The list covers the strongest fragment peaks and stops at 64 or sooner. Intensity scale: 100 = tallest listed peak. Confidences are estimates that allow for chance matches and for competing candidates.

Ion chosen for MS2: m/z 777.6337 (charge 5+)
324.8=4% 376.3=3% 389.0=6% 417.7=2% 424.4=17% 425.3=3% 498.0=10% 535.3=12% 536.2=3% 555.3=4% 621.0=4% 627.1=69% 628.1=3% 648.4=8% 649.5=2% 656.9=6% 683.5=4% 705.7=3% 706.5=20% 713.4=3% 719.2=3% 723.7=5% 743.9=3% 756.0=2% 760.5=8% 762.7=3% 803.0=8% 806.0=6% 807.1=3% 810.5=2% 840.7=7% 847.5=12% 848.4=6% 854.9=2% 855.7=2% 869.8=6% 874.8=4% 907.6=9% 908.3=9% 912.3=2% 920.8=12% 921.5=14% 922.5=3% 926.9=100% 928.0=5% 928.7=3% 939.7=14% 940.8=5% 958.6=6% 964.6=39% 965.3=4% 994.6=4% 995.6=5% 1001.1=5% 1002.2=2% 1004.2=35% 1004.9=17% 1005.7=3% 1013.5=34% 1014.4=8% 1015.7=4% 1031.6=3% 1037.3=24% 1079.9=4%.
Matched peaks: 907.6 y22+++; 926.9 y23+++ +G; 964.6 y24+++ +L; 1013.5 y25+++ +F; 1037.3 y26+++ +A; 535.3 b3 +(tmt)-SAF; 648.4 b4 +L; 847.5 b6 +QA; 424.4 b6++; 994.6 b7 +F; 498.0 b7++; 1004.2 b17++; 939.7 y14++ or b22-H2O+++; 536.2 b3 13C; 649.5 b4 13C; 848.4 b6 13C
Candidate peptides:
* (tmt)-SAFLQAFLGNSLGEARDPPEK(tmt)FPLHTINTVR: 0.90
Elemental formula: C171[13C]8H281N45[15N]2O49 | Calculated mass: 3883.1150 Da | Error: +4.4 ppm | Bonds covered: 8 of 30 | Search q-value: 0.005 | Neutral mass: 3883.132 Da

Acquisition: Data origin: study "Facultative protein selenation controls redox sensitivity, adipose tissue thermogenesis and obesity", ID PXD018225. The biological material was derived from Mus musculus. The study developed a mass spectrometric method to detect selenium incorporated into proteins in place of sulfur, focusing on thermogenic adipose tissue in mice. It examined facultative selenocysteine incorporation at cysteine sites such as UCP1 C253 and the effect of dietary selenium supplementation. Tissue homogenized with TCEP and iodoacetamide or NEM alkylation, LysC/trypsin digestion, C18 SPE; nanoLC C18 180 min gradient, data-dependent MS/MS on Orbitrap (Fusion/Velos), some experiments with TMT SPS-MS3 quantitation. Cleavage enzyme: trypsin. The instrument was LTQ Orbitrap Velos, and the fragmentation method was CID. The fragment scans are low resolution (about ±0.5 m/z).